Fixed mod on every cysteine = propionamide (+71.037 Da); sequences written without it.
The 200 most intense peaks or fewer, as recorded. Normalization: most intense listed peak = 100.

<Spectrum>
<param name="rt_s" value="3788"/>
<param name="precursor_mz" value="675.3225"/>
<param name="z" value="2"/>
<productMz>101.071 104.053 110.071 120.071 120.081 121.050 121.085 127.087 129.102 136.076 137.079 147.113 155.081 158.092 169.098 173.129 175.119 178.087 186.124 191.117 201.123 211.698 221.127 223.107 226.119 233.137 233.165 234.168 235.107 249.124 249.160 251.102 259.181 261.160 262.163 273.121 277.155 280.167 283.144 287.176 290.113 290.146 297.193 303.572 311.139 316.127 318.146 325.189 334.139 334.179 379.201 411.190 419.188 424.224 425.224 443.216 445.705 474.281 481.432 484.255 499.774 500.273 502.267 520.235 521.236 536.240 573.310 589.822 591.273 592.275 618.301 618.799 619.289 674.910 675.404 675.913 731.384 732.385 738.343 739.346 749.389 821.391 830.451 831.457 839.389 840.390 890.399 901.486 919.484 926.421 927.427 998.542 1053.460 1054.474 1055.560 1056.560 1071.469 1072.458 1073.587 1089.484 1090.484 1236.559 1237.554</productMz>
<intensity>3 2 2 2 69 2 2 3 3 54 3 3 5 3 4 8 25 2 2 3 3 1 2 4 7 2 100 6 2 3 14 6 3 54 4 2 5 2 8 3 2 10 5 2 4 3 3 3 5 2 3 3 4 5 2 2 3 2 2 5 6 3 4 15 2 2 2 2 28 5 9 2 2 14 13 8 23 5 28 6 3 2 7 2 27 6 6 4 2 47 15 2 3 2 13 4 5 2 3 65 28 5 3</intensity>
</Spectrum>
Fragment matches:
mz,ion
175.119,y1
290.146,y2
419.188,y3
520.235,y4
591.273,y5
738.343,y6
839.389,y7
926.421,y8
1089.484,y9
1236.559,y10
261.160,b2
424.224,b3
158.092,y1-NH3
273.121,y2-NH3
411.190,y7-H2O++
1071.469,y9-H2O
1072.458,y9-NH3
536.240,y9-H2O++
233.165,a2
221.127,TF-CO internal
223.107,YS-CO internal
249.124,TF internal
251.102,YS internal
283.144,FY-CO internal
311.139,FY internal
120.081,immonium F
136.076,immonium Y
121.085,immonium F M+1
137.079,immonium Y M+1
234.168,a2 M+1
262.163,b2 M+1
425.224,b3 M+1
521.236,y4 M+1
592.275,y5 M+1
739.346,y6 M+1
840.390,y7 M+1
927.427,y8 M+1
1090.484,y9 M+1
1237.554,y10 M+1
Putative peptide: LFYSTFATEDR (99%)
Modified residues: none
Chemical formula: C62H88N14O20
Calculated monoisotopic mass: 1348.6299 Da
Bond coverage: 10 of 10
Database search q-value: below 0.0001
Protein match: Enoyl-CoA hydratase, mitochondrial (ECHS1, Q58DM8)
Location: 262-272
Residues whose order the peaks leave open: none

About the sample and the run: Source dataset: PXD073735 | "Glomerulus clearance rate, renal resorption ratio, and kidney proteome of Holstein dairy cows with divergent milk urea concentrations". This sample is of Bos taurus origin. Sample details: strain: German Holstein; material: kidney cortex and medulla; medium: total mixed ration, 15% crude protein. Protease for the digest: trypsin. Mass spectrometer used: Q Exactive HF.